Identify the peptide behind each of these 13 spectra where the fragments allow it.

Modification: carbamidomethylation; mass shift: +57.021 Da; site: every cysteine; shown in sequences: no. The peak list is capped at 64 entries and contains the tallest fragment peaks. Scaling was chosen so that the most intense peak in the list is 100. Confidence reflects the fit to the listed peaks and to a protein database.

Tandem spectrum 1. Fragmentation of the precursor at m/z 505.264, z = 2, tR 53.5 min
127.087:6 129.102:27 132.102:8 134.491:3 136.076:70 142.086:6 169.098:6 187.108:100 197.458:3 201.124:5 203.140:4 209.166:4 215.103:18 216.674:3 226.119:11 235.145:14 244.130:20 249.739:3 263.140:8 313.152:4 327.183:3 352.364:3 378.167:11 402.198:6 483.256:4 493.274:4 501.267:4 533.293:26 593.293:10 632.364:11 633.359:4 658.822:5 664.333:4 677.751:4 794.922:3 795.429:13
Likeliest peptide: DVYVDKSAL (confidence 90%)
PTMs: none
Matched intensity: 71%
Ions assigned: [(132.102, "y1"), (203.140, "y2"), (533.293, "y5"), (632.364, "y6"), (795.429, "y7"), (215.103, "b2"), (378.167, "b3"), (201.124, "y4-17^2+"), (187.108, "a2"), (235.145, "internal VY-28"), (244.130, "internal DK"), (263.140, "internal VY"), (402.198, "internal DKSA"), (136.076, "Y immonium")]

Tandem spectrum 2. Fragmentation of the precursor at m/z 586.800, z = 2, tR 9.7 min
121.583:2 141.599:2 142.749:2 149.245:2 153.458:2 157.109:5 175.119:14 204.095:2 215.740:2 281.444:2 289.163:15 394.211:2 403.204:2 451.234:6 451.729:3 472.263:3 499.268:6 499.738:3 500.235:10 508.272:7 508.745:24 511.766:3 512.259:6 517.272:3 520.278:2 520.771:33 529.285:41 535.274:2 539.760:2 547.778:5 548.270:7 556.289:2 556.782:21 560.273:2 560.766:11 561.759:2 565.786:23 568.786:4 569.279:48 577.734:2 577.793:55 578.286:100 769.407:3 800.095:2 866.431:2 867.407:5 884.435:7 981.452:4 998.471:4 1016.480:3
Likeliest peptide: DNRNRVENR (confidence 95%)
PTMs: none
Matched intensity: 59%
Ions assigned: [(175.119, "y1"), (289.163, "y2"), (517.272, "y4"), (394.211, "y6^2+"), (472.263, "y7^2+"), (529.285, "y8^2+"), (884.435, "b7"), (998.471, "b8"), (499.738, "b8^2+"), (157.109, "y1-18"), (499.268, "y4-18"), (769.407, "y6-18"), (520.278, "y8-18^2+"), (520.771, "y8-17^2+"), (866.431, "b7-18"), (867.407, "b7-17"), (981.452, "b8-17"), (577.793, "p-18^2+"), (578.286, "p-17^2+")]

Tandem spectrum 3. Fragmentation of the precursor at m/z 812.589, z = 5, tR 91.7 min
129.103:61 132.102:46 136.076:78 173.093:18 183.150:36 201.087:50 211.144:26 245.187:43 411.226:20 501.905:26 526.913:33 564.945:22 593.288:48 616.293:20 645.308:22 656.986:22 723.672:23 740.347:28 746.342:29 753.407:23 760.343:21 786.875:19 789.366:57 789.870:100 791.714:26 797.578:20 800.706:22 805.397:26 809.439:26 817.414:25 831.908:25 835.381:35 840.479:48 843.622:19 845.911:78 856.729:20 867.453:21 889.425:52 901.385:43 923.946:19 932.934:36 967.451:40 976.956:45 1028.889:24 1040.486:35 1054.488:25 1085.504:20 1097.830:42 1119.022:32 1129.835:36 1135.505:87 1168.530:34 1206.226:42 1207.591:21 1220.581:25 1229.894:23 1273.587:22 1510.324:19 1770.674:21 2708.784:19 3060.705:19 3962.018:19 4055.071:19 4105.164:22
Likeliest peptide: not identified

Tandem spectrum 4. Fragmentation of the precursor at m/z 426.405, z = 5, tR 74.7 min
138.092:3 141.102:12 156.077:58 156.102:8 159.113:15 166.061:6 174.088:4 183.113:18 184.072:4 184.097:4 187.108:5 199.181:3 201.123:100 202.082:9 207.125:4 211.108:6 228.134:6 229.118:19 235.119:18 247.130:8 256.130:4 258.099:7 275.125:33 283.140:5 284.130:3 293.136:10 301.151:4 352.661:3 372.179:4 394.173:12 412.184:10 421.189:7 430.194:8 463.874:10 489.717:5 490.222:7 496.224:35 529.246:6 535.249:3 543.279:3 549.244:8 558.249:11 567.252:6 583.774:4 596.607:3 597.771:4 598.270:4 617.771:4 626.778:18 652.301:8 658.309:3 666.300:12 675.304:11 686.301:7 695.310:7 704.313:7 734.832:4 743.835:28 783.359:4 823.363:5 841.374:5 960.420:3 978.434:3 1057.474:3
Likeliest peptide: none found

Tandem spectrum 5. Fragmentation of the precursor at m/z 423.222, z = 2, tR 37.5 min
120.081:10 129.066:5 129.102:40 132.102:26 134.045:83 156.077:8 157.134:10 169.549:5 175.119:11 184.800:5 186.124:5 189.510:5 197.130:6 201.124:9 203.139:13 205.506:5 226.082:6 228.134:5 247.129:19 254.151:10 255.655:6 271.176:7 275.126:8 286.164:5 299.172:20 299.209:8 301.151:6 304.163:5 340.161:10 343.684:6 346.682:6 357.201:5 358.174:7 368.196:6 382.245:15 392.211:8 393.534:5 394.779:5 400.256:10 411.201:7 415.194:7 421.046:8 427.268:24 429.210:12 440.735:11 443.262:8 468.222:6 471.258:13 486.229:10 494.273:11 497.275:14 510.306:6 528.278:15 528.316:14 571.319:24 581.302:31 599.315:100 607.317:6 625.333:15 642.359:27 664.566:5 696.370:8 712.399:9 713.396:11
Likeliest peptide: DGKGIGAID (confidence 98%)
PTMs: none
Matched intensity: 43%
Ions assigned: [(134.045, "y1"), (247.129, "y2"), (301.151, "b3"), (358.174, "b4"), (471.258, "b5"), (528.278, "b6"), (599.315, "b7"), (712.399, "b8"), (340.161, "b4-18"), (581.302, "b7-18"), (443.262, "a5"), (571.319, "a7"), (228.134, "internal GIG"), (299.172, "internal GIGA"), (299.209, "internal KGI")]

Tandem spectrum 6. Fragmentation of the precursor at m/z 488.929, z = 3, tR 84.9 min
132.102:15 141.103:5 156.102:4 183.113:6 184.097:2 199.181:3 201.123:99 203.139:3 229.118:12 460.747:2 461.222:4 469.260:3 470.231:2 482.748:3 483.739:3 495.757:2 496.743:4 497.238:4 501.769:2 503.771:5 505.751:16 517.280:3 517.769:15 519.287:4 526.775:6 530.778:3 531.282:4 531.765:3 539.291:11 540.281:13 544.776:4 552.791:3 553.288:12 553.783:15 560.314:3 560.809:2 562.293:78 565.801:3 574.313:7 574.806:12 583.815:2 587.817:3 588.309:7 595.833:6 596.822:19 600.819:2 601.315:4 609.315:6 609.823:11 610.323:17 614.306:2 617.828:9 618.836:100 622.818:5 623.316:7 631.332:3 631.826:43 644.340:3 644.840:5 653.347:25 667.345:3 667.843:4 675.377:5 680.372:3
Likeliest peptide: no peptide assigned

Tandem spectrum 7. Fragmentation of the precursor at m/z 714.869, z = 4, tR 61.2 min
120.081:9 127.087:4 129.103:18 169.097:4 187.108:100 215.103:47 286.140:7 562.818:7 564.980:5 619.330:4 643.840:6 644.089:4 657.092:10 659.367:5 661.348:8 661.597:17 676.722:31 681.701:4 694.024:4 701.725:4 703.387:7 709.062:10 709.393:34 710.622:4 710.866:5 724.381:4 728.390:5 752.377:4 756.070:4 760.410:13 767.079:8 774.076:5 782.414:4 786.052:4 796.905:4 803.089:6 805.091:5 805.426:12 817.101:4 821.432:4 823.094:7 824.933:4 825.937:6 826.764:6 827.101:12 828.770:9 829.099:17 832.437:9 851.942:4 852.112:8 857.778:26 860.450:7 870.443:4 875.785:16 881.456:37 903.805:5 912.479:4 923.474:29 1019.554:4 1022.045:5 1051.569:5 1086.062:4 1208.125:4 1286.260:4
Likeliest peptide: DVASANKESFRKTWNAKYTLRSHF (confidence 99%)
PTMs: none
Matched intensity: 56%
Ions assigned: [(659.367, "y5"), (760.410, "y6"), (923.474, "y7"), (1051.569, "y8"), (1086.062, "y17^2+"), (724.381, "y17^3+"), (767.079, "y18^3+"), (805.091, "y19^3+"), (828.770, "y20^3+"), (857.778, "y21^3+"), (881.456, "y22^3+"), (661.348, "y22^4+"), (215.103, "b2"), (286.140, "b3"), (823.094, "b21^3+"), (852.112, "b22^3+"), (187.108, "a2"), (120.081, "F immonium"), (661.597, "y22^4+ isotope"), (805.426, "y19^3+ isotope"), (829.099, "y20^3+ isotope")]

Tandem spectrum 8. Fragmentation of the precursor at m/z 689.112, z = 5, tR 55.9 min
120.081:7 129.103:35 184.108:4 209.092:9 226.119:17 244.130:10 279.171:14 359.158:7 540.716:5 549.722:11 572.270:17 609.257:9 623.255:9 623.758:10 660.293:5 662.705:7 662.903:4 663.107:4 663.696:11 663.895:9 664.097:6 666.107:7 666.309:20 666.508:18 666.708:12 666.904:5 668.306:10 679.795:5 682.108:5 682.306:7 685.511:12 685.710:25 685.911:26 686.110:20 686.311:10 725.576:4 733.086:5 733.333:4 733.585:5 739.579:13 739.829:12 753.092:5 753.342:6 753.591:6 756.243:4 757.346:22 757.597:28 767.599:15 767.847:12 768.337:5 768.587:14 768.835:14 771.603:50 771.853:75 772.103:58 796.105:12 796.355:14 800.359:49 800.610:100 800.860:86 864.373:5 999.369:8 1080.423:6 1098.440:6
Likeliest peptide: DKDGPGPQWRSEMQDYERSGREMDRSNSK (confidence 60%)
Ions assigned: [(572.270, "y14^3+"), (666.107, "y28^5+"), (244.130, "b2"), (359.158, "b3"), (864.373, "b15^2+"), (129.103, "y1-18"), (767.847, "y13-17^2+"), (226.119, "b2-18"), (668.306, "b12-18^2+"), (685.511, "p-18^5+"), (685.710, "p-17^5+"), (666.309, "y28^5+ isotope"), (666.508, "y28^5+ 2nd isotope"), (666.708, "y28^5+ 3rd isotope"), (685.911, "p-17^5+ isotope"), (686.110, "p-17^5+ 2nd isotope"), (686.311, "p-17^5+ 3rd isotope")]

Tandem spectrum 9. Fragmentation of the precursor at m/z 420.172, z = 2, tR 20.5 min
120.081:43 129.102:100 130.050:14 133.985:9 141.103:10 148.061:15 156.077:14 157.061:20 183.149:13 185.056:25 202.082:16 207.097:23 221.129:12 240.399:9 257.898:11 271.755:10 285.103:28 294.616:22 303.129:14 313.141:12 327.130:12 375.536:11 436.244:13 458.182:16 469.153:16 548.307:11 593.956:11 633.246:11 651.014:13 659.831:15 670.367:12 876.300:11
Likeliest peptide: none found

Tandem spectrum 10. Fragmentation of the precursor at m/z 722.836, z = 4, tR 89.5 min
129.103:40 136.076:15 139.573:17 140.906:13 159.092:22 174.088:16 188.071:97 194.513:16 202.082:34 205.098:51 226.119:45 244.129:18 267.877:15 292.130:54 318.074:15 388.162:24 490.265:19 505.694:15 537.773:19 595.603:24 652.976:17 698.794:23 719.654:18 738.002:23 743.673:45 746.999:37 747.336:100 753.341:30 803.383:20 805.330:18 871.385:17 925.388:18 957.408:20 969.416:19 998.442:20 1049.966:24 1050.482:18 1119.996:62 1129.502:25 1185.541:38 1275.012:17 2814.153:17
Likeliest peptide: DKFVCGGARGQFYHCSIDGTLINSW (confidence 90%)
PTMs: only the fixed ones
Matched intensity: 33%
Ions assigned: [(205.098, "y1"), (292.130, "y2"), (244.129, "b2"), (490.265, "b4"), (1049.966, "b18^2+"), (1185.541, "b21^2+"), (388.162, "y3-18"), (226.119, "b2-18"), (803.383, "b14-18^2+"), (1119.996, "b20-18^2+"), (136.076, "Y immonium"), (159.092, "W immonium")]

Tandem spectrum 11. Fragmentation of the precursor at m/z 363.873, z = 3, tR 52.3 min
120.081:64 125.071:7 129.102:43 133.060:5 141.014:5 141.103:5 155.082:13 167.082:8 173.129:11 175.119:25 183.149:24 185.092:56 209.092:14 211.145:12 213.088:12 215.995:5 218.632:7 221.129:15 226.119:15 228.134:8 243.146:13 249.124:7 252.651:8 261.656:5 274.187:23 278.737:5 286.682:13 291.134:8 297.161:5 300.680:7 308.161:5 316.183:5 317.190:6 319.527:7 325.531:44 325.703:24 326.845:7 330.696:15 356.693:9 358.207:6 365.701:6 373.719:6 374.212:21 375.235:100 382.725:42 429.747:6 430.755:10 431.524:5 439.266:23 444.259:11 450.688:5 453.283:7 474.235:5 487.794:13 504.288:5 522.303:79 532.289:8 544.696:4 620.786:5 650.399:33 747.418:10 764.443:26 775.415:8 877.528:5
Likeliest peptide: DPLNKFTVR (confidence 99%)
PTMs: none
Matched intensity: 72%
Ions assigned: [(175.119, "y1"), (274.187, "y2"), (375.235, "y3"), (522.303, "y4"), (261.656, "y4^2+"), (650.399, "y5"), (325.703, "y5^2+"), (764.443, "y6"), (382.725, "y6^2+"), (877.528, "y7"), (439.266, "y7^2+"), (487.794, "y8^2+"), (325.531, "y8^3+"), (213.088, "b2"), (358.207, "y3-17"), (504.288, "y4-18"), (252.651, "y4-18^2+"), (317.190, "y5-17^2+"), (747.418, "y6-17"), (373.719, "y6-18^2+"), (374.212, "y6-17^2+"), (430.755, "y7-17^2+"), (308.161, "b3-18"), (185.092, "a2"), (183.149, "internal PL-28"), (211.145, "internal PL"), (221.129, "internal FT-28"), (228.134, "internal LN"), (243.146, "internal NK"), (249.124, "internal FT"), (453.283, "internal PLNK"), (120.081, "F immonium")]

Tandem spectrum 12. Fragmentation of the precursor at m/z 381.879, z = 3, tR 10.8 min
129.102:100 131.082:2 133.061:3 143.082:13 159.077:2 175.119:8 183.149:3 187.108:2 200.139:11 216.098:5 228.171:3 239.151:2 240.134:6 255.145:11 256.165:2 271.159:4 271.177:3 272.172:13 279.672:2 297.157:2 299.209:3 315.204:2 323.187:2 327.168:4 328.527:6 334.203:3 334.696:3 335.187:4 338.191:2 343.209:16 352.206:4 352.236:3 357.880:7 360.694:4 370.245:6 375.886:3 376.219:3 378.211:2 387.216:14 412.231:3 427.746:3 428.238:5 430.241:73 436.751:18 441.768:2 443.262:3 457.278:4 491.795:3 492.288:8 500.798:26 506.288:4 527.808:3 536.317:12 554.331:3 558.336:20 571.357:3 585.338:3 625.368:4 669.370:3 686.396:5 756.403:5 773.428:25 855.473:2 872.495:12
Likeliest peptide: no reliable match

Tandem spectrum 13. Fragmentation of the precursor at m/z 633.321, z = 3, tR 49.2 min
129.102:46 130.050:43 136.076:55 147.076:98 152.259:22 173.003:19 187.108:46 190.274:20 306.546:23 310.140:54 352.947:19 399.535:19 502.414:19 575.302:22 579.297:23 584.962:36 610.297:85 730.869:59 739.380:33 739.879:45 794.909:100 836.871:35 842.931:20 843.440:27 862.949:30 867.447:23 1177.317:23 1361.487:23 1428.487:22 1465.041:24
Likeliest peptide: DVAQSFRRGSDIQKYQ (confidence 90%)
PTMs: none
Matched intensity: 51%
Ions assigned: [(147.076, "y1"), (310.140, "y2"), (610.297, "b11^2+"), (730.869, "b13^2+"), (794.909, "b14^2+"), (130.050, "y1-17"), (867.447, "b15-18^2+"), (187.108, "a2"), (136.076, "Y immonium")]

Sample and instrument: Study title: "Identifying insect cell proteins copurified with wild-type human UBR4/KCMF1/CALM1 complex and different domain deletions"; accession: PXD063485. Origin (species): Trichoplusia ni. Conditions of this sample: strain: High Five cells; material: purified recombinant human UBR4/KCMF1/CALM1 complex with copurified insect proteins; extract: HisTrap affinity and size-exclusion purification. Digestion protease: Asp-N. Mass spectrometer: Orbitrap Exploris 480. Fragmentation method: HCD.